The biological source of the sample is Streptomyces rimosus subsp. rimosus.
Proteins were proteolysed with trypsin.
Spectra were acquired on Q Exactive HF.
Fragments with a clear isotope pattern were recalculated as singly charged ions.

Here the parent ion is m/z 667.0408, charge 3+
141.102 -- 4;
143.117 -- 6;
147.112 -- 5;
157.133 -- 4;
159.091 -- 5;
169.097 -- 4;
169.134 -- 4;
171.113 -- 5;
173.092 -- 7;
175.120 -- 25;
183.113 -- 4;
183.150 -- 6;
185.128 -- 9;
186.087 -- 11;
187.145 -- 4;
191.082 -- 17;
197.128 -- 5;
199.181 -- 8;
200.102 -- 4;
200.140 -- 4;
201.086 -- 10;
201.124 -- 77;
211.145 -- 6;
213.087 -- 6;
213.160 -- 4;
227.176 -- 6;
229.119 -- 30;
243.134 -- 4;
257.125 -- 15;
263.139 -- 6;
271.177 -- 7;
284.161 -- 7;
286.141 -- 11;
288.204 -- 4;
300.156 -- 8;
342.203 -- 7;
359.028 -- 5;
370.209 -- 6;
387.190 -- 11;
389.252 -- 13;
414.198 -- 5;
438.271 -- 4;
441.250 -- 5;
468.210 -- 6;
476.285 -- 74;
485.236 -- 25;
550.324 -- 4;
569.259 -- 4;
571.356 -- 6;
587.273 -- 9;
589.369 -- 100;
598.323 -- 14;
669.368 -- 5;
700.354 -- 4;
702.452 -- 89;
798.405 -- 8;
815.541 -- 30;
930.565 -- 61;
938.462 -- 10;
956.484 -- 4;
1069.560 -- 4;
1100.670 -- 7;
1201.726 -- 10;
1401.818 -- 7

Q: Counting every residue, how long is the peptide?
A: Number of residues: 19.

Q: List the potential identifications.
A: DIGQAIAETGIDILLSTLR (confidence 99%)

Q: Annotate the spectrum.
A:
143.117  int. IG-28
157.133  int. AI-28
171.113  int. IG
173.092  int. AE-28
175.120  y1
185.128  int. AI
186.087  int. GQ
199.181  int. IL-28
200.102  int. QA
201.086  int. AE
201.124  a2
227.176  int. IL
229.119  b2
257.125  int. GQA
271.177  y2-17
286.141  b3
288.204  y2
342.203  int. IDI
370.209  int. IGQA
387.190  int. TGID
389.252  y3
414.198  b4
468.210  b5-17
476.285  y4
485.236  b5
571.356  y5-18
589.369  y5
598.323  b6
669.368  b7
702.452  y6
798.405  b8
815.541  y7
930.565  y8
938.462  b10-18
956.484  b10
1069.560  b11
1100.670  y10
1201.726  y11
1401.818  y13